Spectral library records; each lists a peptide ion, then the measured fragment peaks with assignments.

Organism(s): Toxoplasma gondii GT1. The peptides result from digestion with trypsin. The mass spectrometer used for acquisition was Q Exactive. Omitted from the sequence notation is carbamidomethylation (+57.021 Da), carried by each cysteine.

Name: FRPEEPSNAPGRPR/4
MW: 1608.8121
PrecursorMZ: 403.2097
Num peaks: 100
115.087 75
120.081 999 immonium F
127.087 85 internal PG-CO
129.102 578
130.050 63
130.086 147
133.043 93
136.075 347
141.066 101
141.102 95
143.117 81
147.112 191
151.546 119
155.081 85 internal PG
157.096 138 internal PS-CO
158.092 113 y1-NH3
159.113 63
160.059 181
167.093 117
171.113 63
173.128 89
175.119 261 y1
177.102 460
185.092 51 internal PS
197.128 57
199.108 126 internal PE-CO
201.122 62
202.082 249 internal SN
204.134 81
205.097 51
208.568 83
209.109 344
209.131 57
227.102 131 internal PE
234.145 78
245.127 115
251.641 81
254.160 105 y2-H2O
265.639 56 b4++
267.115 57
270.123 70
272.172 130 y2
273.119 108 internal SNA
281.123 51 internal PSN-H2O
283.164 104 y5-NH3++
287.150 599 b2-NH3
291.676 311 y5++
299.134 100 internal PSN
302.083 102
302.663 216
304.176 339 b2
304.293 65
316.163 70
317.841 265 y9+++
319.109 130
321.156 51 b5-H2O++
327.195 179 y6++
330.160 101 b5++
335.191 100
352.198 177
356.145 87 internal PEE
366.189 50
366.236 52
367.194 80
370.174 55 b6-NH3++
375.233 53
384.216 350 y7++
389.888 125
392.208 52
405.707 60
419.227 72
424.211 79
426.244 51
427.732 788 y8++
430.224 87
432.727 203
433.223 193
434.218 95
437.245 63
467.253 113 y9-H2O++
467.750 134 y9-NH3++
476.259 994 y9++
482.585 62
502.282 200
512.247 51 internal RPEE
530.270 635 b4
540.787 63
565.318 244 y5-NH3
566.259 119
578.287 78
582.345 261 y5
587.286 80
601.290 59
614.321 91
631.316 247 a5
659.312 450 b5
713.364 67
714.367 73
770.379 104
837.427 62 y8-NH3
Est. probability: 0.99